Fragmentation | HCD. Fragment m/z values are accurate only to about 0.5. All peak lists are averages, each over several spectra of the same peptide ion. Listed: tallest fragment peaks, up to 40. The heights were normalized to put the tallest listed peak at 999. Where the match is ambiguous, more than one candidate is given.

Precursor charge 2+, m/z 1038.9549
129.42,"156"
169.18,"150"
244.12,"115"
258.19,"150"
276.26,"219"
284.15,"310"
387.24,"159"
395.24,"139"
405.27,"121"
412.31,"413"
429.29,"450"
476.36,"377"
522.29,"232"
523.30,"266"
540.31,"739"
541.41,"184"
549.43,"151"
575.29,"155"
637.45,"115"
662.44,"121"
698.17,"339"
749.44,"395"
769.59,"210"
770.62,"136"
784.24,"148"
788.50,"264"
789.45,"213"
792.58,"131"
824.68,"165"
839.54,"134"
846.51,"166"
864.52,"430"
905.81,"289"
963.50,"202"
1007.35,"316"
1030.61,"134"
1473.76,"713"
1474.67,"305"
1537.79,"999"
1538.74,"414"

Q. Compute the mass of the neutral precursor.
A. 2075.895 Da = 2 × (m/z − 1.00728).

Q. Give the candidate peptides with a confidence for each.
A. PADQQPSDM[Oxidation]QVDSSVAEEK
Reliability: 99%

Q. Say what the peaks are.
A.
- 276.26: y2
- 405.27: y3
- 476.36: y4
- 575.29: y5
- 662.44: y6
- 749.44: y7
- 864.52: y8
- 963.50: y9
- 1537.79: y14
- 769.59: y14++
- 169.18: b2
- 284.15: b3
- 412.31: b4
- 540.31: b5
- 637.45: b6
- 839.54: b8
- 258.19: y2-H2O
- 387.24: y3-H2O
- 846.51: y8-H2O
- 824.68: y15-H2O++
- 395.24: b4-NH3
- 522.29: b5-H2O
- 523.30: b5-NH3
- 541.41: b5 13C
- 1538.74: y14 13C

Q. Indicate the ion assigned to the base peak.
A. The ion at m/z 1537.79 is y14, corresponding to the last 14 residues (PSDMQVDSSVAEEK), charge 1+.

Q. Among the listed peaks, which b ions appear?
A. b2, b3, b4, b5, b6 and b8.

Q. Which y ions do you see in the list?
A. y2, y3, y4, y5, y6, y7, y8, y9 and y14.